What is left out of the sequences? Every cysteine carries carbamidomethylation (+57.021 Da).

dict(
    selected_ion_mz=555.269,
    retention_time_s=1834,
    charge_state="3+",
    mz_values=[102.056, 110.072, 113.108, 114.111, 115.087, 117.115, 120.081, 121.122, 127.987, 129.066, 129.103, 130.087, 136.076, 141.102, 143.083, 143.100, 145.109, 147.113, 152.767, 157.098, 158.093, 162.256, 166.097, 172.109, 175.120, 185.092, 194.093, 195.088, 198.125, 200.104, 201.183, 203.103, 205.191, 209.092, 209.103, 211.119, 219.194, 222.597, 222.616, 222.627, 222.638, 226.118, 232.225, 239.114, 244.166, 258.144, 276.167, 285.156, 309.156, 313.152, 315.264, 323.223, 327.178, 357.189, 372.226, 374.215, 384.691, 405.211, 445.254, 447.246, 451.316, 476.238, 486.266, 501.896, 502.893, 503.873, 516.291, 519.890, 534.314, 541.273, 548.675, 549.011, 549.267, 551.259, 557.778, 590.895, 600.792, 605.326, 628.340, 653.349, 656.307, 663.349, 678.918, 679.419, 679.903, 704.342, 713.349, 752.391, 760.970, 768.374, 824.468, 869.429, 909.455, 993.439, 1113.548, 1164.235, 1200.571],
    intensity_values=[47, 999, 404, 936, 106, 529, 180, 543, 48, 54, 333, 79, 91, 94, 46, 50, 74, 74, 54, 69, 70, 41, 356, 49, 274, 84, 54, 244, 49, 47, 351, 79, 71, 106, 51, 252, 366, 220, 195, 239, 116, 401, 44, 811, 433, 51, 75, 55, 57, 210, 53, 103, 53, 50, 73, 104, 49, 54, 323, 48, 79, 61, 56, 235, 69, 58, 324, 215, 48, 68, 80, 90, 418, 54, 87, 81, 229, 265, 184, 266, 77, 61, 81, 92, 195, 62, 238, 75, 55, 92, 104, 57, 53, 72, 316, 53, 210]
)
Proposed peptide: HTPQSPFTN(deam)HAAAAGR (0.99)
Formula: C71H106N24O23
Calculated monoisotopic mass: 1662.7863 Da
Cleavages seen: 10 of 15
Protein's organism: Homo sapiens
Neutral mass: 1662.785 Da
Order taken from the database: H1-T2, P3-Q4, P6-F7, A13-G15
Assigned peaks: 110.072 -> immonium H | 120.081 -> immonium F | 158.093 -> y1-NH3 | 175.120 -> y1 | 200.104 -> internal AAG | 211.119 -> a2 | 239.114 -> b2 | 285.156 -> internal AAAA | 313.152 -> internal PQS | 327.178 -> y7++ | 357.189 -> y4-NH3 | 374.215 -> y4 | 384.691 -> y8++ | 445.254 -> y5 | 516.291 -> y6 | 549.267 -> parent-H2O+++ | 551.259 -> b5 | 600.792 -> y12++ | 653.349 -> y7 | 656.307 -> y13-NH3++ | 704.342 -> y14-H2O++ | 713.349 -> y14++ | 768.374 -> y8 | 869.429 -> y9 | 993.439 -> b9-H2O | 1113.548 -> y11 | 1200.571 -> y12

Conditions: The sample was sourced from Homo sapiens. Sample conditions: material: kidney tissue; method: LC-MS/MS, Q Exactive HF. Protein digestion was performed with trypsin. Fragmentation used: HCD.